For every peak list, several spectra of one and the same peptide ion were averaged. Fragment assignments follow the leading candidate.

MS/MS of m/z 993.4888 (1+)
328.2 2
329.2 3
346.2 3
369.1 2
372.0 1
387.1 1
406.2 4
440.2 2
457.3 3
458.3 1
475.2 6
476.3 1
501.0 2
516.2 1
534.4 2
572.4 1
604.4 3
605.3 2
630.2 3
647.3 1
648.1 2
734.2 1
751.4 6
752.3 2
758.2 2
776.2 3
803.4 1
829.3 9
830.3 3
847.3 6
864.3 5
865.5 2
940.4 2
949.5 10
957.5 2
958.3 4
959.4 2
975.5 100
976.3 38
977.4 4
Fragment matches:
ion	m/z
b(5)-H2O	630.2
b(7)-H2O	829.3
b(7)-H2O iso1	830.3
precursor-H2O	975.5
Potential peptides:
1. ELFEEQAK 99%
Mods: none
Elemental formula: C44H68N10O16
Calculated monoisotopic mass: 992.4815 Da
Share of listed intensity explained: 46%
Bond coverage: 0 of 7
From protein: Trigger factor (tig, P0A850)
Protein positions: 335-342
Species: Escherichia coli
Residues whose order the peaks leave open: E1-K8

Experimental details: Species sampled: Escherichia coli. How were the ions fragmented? By CID. Expect fragment mass errors of up to 0.5 m/z.